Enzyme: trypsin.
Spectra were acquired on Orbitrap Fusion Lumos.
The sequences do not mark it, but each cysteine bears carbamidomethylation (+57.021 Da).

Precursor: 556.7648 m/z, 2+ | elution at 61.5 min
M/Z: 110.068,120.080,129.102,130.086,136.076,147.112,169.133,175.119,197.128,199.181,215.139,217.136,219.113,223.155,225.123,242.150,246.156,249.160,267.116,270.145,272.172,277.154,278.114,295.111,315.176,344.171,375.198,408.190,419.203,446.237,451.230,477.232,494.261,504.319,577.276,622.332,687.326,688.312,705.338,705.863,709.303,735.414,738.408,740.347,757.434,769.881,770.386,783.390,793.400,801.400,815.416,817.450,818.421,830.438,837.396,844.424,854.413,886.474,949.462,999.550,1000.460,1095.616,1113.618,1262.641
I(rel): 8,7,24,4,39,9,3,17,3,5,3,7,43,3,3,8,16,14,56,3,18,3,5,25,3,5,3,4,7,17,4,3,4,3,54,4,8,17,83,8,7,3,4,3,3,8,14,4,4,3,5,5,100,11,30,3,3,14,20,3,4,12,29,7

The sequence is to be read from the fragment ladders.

Precursor m/z 556.7648, charge 2+, neutral mass 1111.515 Da.

Reading from the C-terminal end, the y series starts at water plus a proton (19.018):
y1 175.119: +156.101 = R
y2 246.156: +71.037 = A
y3 375.198: +129.042 = E
y4 446.237: +71.039 = A
y5 577.276: +131.039 = M
y6 705.338: +128.062 = Q
y7 818.421: +113.083 = L/I
y8 949.462: +131.041 = M
From: last y ion; to: whole peptide (MH+); difference: 163.06 = Y

b series (read from the N-terminus; start 1.007, a proton):
b2 295.111: +294.104 = possibly F + M(+15.99), or M + Y
b3 408.190: +113.079 = L/I

The peptide assignment is YMIQMAEAR, for which the calculated mass is 1111.515 Da. The mass differences alone cannot distinguish L from I.

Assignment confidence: 99%
Explained peaks:
- y7, 818.42
- y6, 705.34
- a2, 267.12
- y5, 577.28
- immonium Y, 136.08
- b2, 295.11
- y8, 949.46
- y1, 175.12
- y6-NH3, 688.31
- y4, 446.24
- y2, 246.16
- internal-IQ, 242.15
- y6-H2O, 687.33
- b3, 408.19
- y7-NH3, 801.40
- y3, 375.20